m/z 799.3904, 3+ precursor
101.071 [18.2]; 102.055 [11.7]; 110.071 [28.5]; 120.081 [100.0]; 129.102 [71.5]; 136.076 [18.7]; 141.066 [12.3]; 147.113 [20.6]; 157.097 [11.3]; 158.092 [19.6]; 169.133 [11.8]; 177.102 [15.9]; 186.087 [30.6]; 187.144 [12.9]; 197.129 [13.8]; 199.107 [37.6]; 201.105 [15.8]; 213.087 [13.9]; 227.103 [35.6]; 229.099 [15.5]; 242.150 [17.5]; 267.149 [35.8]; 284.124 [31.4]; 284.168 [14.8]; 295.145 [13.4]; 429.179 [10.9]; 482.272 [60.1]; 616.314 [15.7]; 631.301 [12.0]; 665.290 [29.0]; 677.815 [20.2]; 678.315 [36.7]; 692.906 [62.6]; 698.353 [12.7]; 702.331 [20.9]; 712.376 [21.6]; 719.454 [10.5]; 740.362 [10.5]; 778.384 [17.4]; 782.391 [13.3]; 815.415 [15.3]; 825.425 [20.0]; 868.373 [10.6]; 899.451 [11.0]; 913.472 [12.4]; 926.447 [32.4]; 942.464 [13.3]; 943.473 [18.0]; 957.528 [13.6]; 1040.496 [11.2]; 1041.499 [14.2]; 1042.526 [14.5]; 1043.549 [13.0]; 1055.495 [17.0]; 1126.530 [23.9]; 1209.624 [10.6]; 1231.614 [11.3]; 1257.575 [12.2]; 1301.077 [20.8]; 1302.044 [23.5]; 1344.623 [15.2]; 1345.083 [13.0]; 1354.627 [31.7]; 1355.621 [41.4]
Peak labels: [(147.11, "y1"), (782.39, "y6"), (926.45, "y8"), (1055.50, "y9"), (1126.53, "y10"), (1257.58, "y11"), (1354.63, "y12"), (677.82, "y12++"), (631.30, "b6"), (702.33, "b7"), (815.42, "b8"), (943.47, "b9"), (129.10, "y1-H2O"), (141.07, "b2-H2O"), (429.18, "int(PMAE)"), (101.07, "imm(Q)"), (102.06, "imm(E)"), (136.08, "imm(Y)"), (1355.62, "y12 M+1")]
ID: ASTLEEALQVPMAEGSTEEYIK
Estimated probability: 99%
Mods: none | Explained intensity: 30% | Cleavages seen: 11 of 21 | Source protein: Elongation factor Ts (tsf, B2UPX5) | Protein positions: 107-128 | Observed mass: 2395.149 Da | Stretches of unproven order: A1-E6, G15-S16, T17-I21

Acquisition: Sample organism: Akkermansia muciniphila ATCC BAA-835. Recorded for this sample: strain: MucT (ATCC BAA-835); material: cells; medium: basal medium; treatment: vehicle control; time: 21 h. Proteolysis: trypsin. Instrument: Orbitrap Exploris 480 (fragmentation by HCD).